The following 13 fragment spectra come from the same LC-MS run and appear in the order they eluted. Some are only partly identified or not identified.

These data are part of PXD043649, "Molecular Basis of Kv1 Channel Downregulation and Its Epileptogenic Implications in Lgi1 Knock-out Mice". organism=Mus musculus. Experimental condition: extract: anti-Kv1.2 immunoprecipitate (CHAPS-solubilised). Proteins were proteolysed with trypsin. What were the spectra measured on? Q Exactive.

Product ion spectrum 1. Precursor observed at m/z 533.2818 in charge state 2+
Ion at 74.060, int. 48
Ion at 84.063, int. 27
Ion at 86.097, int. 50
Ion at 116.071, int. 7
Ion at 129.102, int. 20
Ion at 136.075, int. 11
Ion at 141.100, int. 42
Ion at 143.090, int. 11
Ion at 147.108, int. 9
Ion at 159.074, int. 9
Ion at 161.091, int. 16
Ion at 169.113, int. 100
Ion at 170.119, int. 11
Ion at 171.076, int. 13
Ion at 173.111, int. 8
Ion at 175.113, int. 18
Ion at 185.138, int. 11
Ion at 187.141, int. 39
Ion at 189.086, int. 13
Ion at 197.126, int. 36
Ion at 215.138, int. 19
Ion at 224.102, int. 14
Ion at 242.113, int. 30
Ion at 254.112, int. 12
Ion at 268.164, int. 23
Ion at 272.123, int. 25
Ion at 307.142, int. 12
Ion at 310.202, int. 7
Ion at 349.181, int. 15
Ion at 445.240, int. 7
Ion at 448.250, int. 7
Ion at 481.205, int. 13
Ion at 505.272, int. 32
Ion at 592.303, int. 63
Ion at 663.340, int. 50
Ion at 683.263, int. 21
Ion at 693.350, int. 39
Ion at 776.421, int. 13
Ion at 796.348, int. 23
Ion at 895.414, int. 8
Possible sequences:
  TSTLASGVSSR | 0.75
  none of these | 0.25
Annotation:
74.060 a1
86.097 Imm-L/I
161.091 a2
171.076 b2-H2O
189.086 b2
272.123 b3-H2O
349.181 y3
448.250 y4
505.272 y5
592.303 y6
663.340 y7
776.421 y8

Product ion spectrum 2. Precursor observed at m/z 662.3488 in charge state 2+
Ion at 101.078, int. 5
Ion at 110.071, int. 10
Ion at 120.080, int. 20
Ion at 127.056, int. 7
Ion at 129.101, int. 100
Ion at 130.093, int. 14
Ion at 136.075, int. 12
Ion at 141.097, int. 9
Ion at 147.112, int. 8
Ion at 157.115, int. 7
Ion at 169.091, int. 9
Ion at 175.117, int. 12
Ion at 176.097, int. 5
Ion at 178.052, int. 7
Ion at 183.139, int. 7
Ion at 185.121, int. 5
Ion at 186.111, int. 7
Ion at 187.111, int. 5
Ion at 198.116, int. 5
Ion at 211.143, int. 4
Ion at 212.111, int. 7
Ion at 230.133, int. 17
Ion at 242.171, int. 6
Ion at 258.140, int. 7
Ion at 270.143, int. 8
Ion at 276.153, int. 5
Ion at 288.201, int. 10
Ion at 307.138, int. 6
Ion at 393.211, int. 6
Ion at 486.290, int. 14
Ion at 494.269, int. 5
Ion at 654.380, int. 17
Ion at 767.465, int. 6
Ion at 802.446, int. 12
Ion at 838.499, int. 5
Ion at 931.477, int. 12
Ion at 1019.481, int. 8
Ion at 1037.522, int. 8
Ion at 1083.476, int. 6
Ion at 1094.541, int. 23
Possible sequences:
  TKYETE[Carbamidomethyl]LNLR | 0.60
  TKYE[Carbamidomethyl]TELNLR | 0.10
  none of these | 0.30
Positional isomers that this scan does not fully resolve.
Annotation (top candidate):
136.075 Imm-Y
175.117 y1
288.201 y2
393.211 b3
931.477 y7
1094.541 y8

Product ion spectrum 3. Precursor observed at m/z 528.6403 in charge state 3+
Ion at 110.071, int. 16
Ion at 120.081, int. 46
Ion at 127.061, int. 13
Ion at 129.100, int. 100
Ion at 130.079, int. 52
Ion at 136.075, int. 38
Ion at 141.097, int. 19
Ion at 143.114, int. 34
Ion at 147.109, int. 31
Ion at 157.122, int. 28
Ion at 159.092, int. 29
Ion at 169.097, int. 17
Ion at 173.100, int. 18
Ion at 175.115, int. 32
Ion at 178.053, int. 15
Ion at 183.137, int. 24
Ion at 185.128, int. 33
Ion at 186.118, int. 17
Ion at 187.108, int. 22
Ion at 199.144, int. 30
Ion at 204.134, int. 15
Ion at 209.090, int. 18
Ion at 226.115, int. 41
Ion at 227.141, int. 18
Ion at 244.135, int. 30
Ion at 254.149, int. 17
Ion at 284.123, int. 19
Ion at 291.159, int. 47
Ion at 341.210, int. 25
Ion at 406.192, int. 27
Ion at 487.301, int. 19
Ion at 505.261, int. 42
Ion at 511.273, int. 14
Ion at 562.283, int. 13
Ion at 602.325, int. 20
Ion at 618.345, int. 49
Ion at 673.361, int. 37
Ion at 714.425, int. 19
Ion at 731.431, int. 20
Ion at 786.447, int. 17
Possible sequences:
  DKPLKD[Carbamidomethyl]VIIVDSGK | 0.15
  D[Carbamidomethyl]KPLKDVIIVDSGK | 0.10
  DKPLK[Carbamidomethyl]DVIIVDSGK | 0.05
  none of these | 0.70
Positional isomers that this scan does not fully resolve.
Annotation (top candidate):
187.108 y2-NH3
204.134 y2
406.192 y4
505.261 y5
618.345 y6
731.431 y7

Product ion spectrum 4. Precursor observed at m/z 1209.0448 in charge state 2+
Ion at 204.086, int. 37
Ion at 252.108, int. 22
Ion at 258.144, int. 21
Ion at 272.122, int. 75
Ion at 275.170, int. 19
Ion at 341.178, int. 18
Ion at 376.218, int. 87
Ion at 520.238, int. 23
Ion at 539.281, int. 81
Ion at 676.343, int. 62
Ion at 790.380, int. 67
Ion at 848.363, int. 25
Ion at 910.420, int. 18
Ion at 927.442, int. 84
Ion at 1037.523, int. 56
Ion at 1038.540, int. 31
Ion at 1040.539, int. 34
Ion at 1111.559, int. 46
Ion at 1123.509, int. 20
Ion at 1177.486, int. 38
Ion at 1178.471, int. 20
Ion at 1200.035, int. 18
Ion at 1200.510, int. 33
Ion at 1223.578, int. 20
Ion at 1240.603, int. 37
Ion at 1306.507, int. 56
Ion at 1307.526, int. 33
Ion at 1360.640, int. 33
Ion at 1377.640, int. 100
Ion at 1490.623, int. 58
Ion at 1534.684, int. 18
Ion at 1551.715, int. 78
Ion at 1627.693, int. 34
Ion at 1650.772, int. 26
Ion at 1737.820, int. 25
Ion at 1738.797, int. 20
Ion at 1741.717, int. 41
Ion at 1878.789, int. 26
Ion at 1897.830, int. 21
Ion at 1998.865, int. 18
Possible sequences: unassigned

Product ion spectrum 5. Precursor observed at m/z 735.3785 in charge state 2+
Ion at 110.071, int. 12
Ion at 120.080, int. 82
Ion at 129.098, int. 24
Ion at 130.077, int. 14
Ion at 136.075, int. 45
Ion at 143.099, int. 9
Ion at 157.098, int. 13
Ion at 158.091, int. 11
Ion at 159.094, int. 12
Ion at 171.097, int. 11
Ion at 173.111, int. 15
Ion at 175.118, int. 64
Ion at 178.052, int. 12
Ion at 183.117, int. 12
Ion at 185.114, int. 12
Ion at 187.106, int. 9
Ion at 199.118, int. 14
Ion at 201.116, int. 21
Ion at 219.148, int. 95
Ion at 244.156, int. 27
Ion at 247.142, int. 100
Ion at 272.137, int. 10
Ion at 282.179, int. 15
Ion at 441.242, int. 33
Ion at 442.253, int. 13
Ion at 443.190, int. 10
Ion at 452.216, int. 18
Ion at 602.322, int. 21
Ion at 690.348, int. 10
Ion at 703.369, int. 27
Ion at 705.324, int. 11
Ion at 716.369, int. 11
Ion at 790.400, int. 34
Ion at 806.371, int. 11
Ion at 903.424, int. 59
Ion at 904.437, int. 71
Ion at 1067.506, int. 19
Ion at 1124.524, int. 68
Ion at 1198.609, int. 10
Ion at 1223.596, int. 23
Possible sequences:
  VFVGYNSTGAE[Carbamidomethyl]LR | 0.70
  none of these | 0.30
Annotation:
120.080 Imm-F
136.075 Imm-Y
158.091 y1-NH3
175.118 y1
219.148 a2
247.142 b2
602.322 y5
703.369 y6
790.400 y7
904.437 y8
1067.506 y9
1124.524 y10
1223.596 y11

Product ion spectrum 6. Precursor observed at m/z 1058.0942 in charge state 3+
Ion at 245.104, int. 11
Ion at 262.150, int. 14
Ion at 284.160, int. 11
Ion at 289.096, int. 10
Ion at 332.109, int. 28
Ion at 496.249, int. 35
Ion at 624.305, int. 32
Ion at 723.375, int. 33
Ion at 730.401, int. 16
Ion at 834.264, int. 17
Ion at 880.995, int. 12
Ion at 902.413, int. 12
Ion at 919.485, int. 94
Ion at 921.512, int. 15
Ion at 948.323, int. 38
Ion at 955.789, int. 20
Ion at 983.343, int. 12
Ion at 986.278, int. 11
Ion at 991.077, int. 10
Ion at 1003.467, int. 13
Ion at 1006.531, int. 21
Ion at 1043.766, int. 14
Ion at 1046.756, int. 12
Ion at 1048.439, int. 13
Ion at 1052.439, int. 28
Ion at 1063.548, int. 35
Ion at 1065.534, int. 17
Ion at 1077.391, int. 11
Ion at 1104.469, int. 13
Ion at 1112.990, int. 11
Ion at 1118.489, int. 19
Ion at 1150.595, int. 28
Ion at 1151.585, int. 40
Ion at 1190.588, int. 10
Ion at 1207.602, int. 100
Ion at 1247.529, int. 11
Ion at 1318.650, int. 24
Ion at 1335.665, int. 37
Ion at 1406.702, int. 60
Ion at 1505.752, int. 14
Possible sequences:
  SDEYNSHDEYTC[Carbamidomethyl]QVAQGSGSPVVQSFSR with a calcium ion in place of two protons (+37.947 Da) (unlocalised) | 0.90
Annotation:
262.150 y2
284.160 internal-SPV
289.096 internal-C[Carbamidomethyl]Q
332.109 b3
496.249 y4
624.305 y5
723.375 y6
834.264 b13²⁺
919.485 y8
948.323 b8
983.343 b16²⁺
1006.531 y9
1052.439 precursor-NH3³⁺
1063.548 y10
1104.469 y20-NH3²⁺
1112.990 y20²⁺
1150.595 y11
1190.588 y12-NH3
1207.602 y12
1318.650 y13-NH3
1335.665 y13
1406.702 y14
1505.752 y15

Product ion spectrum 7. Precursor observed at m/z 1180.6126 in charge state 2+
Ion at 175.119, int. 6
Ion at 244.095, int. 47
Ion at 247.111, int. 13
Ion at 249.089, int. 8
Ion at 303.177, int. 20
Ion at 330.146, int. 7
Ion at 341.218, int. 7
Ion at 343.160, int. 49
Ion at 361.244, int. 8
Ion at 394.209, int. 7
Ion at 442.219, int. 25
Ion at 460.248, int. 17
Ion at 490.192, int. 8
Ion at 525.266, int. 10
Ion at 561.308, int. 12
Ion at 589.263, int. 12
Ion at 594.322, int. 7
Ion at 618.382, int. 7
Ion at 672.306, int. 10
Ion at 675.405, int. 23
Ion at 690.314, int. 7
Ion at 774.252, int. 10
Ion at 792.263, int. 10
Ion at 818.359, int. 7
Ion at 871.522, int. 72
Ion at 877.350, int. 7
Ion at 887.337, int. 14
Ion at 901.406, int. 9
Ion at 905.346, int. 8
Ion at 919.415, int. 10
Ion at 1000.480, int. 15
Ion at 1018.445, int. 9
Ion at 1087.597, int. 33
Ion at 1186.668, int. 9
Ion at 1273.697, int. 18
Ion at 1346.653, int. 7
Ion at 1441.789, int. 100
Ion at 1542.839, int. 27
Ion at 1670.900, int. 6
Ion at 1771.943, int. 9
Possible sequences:
  [Carbamyl]-ADIVM[Oxidation]TQTPASVSEPVGGTVTIK | 0.80
  none of these | 0.20
Annotation:
247.111 internal-VM[Oxidation]
249.089 internal-M[Oxidation]T
343.160 b3
361.244 y3
525.266 b5-CH4SO
589.263 b5
618.382 y6
672.306 b6-H2O
675.405 y7
690.314 b6
871.522 y9
901.406 b8-H2O
919.415 b8
1087.597 y11
1186.668 y12
1273.697 y13
1441.789 y15
1542.839 y16
1670.900 y17
1771.943 y18

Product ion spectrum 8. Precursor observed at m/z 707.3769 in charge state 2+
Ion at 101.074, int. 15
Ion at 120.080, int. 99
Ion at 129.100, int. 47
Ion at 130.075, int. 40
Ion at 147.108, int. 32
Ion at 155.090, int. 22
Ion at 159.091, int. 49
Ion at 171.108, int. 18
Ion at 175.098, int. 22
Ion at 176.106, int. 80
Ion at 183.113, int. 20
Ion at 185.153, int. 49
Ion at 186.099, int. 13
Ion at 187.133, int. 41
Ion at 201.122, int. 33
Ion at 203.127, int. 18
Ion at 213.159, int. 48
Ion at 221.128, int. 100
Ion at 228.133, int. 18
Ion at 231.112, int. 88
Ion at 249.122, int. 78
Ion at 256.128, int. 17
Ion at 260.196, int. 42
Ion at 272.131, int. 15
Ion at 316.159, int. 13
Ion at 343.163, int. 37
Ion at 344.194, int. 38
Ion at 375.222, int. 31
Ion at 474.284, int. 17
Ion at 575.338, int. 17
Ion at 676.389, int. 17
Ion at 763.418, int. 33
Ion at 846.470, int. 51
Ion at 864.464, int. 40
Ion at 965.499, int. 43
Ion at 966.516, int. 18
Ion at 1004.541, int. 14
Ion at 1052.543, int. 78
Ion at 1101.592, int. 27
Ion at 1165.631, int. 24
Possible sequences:
  FTISTTSTTVDLK | 0.75
  none of these | 0.25
Annotation:
120.080 Imm-F
129.100 y1-H2O
183.113 internal-IS-H2O
201.122 internal-IS
221.128 a2
231.112 b2-H2O
249.122 b2
260.196 y2
344.194 b3-H2O
375.222 y3
575.338 y5
676.389 y6
763.418 y7
864.464 y8
1052.543 y10
1165.631 y11

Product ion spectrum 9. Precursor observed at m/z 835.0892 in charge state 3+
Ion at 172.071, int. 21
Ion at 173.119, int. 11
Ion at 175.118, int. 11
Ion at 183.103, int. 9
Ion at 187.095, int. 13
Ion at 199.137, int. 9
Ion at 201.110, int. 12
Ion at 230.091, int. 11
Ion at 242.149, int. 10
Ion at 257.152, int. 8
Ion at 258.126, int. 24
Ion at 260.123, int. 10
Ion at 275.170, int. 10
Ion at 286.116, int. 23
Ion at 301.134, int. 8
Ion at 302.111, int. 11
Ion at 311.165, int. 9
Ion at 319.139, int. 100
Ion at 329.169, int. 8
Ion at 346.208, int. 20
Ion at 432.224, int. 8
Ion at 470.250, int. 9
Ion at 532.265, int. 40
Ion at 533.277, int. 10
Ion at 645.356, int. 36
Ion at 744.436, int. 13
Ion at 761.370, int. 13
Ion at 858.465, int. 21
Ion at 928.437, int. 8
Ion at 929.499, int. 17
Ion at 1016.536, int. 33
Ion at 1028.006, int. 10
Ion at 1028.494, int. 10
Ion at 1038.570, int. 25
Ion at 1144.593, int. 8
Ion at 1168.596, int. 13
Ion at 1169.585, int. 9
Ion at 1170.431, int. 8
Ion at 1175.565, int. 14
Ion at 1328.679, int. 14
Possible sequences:
  NGFIQSLKD[Carbamidomethyl]DPSQSANVLGEAQK | 0.30
  NGFIQSLKDD[Carbamidomethyl]PSQSANVLGEAQK | 0.30
  NGFIQSLK[Carbamidomethyl]DDPSQSANVLGEAQK | 0.10
  none of these | 0.30
Positional isomers that this scan does not fully resolve.
Annotation (top candidate):
172.071 b2
242.149 internal-IQ
258.126 y5-NH3²⁺
275.170 y2
302.111 b3-NH3
319.139 b3
346.208 y3
432.224 b4
532.265 y5
645.356 y6
858.465 y8
929.499 y9
1016.536 y10
1028.006 y19-NH3²⁺
1144.593 y11
1175.565 b10
1328.679 y13

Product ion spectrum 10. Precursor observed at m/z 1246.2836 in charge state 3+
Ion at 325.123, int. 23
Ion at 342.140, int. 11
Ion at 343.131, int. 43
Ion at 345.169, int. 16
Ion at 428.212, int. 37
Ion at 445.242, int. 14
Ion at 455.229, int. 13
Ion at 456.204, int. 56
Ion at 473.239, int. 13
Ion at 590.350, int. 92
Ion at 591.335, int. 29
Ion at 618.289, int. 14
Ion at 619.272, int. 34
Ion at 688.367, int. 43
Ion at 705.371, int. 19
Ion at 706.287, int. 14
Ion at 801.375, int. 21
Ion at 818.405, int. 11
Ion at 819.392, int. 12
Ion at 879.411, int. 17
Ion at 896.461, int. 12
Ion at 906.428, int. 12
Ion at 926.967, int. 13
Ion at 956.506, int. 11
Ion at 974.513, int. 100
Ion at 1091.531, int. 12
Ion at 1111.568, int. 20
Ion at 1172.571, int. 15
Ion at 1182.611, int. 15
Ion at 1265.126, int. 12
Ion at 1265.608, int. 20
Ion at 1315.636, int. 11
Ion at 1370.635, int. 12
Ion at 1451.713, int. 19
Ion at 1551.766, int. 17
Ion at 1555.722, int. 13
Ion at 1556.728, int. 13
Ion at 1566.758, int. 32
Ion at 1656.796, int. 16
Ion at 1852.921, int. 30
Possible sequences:
  QSSGLYSLSSVVSVTSSSQPVTC[Carbamidomethyl]NVAHPATN[Deamidated]TKVDK | 0.80
  none of these | 0.20
Annotation:
342.140 b4-H2O
343.131 b4-NH3
445.242 a5
455.229 b5-H2O
456.204 b5-NH3
473.239 b5
590.350 y5
618.289 b6-H2O
619.272 b6-NH3
705.371 y6
818.405 b8-H2O
819.392 b8-NH3
906.428 b9-NH3
926.967 y17²⁺
956.506 y9-H2O
974.513 y9
1091.531 b11-H2O
1111.568 y10
1182.611 y11
1265.126 y24²⁺
1656.796 y15
1852.921 y17

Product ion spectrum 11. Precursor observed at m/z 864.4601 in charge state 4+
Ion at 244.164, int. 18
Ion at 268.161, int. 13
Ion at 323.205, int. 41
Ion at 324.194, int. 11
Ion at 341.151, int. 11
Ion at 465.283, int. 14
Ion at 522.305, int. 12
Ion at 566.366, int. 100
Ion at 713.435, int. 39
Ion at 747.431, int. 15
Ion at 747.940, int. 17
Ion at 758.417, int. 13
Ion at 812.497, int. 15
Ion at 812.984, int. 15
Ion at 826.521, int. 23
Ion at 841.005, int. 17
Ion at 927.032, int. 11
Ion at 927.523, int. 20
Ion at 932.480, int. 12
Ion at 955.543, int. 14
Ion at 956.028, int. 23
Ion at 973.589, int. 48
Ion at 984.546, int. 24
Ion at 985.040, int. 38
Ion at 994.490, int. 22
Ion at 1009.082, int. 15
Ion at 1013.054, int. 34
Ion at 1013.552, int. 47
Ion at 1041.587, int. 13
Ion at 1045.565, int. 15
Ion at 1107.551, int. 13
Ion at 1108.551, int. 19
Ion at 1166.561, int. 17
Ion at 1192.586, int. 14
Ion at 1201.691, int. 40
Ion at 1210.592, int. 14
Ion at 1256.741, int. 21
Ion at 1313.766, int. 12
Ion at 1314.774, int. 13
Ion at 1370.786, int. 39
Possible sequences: unassigned

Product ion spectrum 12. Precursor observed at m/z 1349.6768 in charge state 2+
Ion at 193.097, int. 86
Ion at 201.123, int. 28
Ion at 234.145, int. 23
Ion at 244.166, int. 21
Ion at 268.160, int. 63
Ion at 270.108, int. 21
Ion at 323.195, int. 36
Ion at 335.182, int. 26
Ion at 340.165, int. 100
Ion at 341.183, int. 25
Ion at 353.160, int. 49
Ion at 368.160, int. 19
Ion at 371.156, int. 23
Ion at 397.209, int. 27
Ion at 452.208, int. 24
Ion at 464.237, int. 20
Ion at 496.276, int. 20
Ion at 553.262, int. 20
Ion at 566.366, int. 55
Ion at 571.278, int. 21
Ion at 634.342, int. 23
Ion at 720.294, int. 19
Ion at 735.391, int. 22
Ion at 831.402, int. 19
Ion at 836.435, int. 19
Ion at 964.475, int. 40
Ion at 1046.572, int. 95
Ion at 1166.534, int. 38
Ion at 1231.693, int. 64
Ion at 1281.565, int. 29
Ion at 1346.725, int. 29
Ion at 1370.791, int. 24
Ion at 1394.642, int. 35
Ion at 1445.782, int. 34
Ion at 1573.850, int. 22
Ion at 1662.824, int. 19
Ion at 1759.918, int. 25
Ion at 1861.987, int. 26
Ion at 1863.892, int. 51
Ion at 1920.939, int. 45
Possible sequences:
  [Carbamidomethyl]-YFPDGTVTWEVDGKPLTTGIETSK | 0.35
  none of these | 0.65
Annotation:
193.097 a1
201.123 internal-TV
234.145 y2
270.108 internal-PDG
340.165 a2
368.160 b2
371.156 internal-PDGT
464.237 y4
571.278 internal-PDGTVT
634.342 y6
720.294 b6-H2O
735.391 y7
836.435 y8
1046.572 y10
1231.693 y12
1346.725 y13
1445.782 y14
1861.987 y17

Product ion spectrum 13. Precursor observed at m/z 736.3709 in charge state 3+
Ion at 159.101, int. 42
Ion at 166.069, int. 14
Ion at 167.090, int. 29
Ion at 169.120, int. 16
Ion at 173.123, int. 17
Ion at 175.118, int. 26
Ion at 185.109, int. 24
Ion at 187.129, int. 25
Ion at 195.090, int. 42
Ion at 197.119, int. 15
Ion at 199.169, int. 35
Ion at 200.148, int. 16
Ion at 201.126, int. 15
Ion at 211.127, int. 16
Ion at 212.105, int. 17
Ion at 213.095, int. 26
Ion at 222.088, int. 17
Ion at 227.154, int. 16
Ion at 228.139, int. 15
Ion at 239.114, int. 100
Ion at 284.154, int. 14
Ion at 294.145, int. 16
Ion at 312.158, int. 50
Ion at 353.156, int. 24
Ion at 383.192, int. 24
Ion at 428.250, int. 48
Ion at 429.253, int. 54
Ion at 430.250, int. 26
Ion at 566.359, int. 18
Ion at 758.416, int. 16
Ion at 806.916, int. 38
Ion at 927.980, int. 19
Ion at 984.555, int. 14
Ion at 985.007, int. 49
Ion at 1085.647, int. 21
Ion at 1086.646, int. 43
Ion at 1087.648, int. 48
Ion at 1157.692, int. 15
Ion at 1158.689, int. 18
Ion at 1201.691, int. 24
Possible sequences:
  THNLEPYFE[Carbamidomethyl]SFINNLRR | 0.35
  none of these | 0.65
Annotation:
175.118 y1
239.114 b2
353.156 b3
806.916 y12²⁺
927.980 y14²⁺
985.007 y15²⁺